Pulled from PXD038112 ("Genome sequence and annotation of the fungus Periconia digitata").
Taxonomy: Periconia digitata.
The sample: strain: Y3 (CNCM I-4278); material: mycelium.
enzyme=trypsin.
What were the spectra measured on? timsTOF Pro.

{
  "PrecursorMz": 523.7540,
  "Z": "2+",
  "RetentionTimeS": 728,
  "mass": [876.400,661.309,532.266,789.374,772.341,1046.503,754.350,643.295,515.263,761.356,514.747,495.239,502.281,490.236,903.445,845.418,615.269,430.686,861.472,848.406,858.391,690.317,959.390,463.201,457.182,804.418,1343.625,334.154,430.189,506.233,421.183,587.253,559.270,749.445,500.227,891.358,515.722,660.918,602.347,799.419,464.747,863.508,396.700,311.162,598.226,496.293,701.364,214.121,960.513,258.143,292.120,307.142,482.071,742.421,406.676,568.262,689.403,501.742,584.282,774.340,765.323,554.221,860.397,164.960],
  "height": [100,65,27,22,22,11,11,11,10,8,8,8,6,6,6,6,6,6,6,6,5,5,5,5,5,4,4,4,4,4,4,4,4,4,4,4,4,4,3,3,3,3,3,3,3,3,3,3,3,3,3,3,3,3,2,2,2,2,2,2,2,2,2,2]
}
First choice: GLSQEEIDR (99%)
Mass error: -10.1 ppm | Intensity explained: 57% | Backbone bonds with an ion: 5 of 8 | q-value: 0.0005 | From protein: dynamin GTPase (PDIGIT_LOCUS14191, A0A9W4UQB1) | Location: 863-871 | Stretches of unproven order: E6-R9
What each peak is:
mz,ion
876.400,y7
661.309,y5
532.266,y4
789.374,y6
772.341,y6-NH3
1046.503,parent
643.295,y5-H2O
514.747,parent-H2O++
495.239,y8++
858.391,y7-H2O
430.189,y7-NH3++
258.143,b3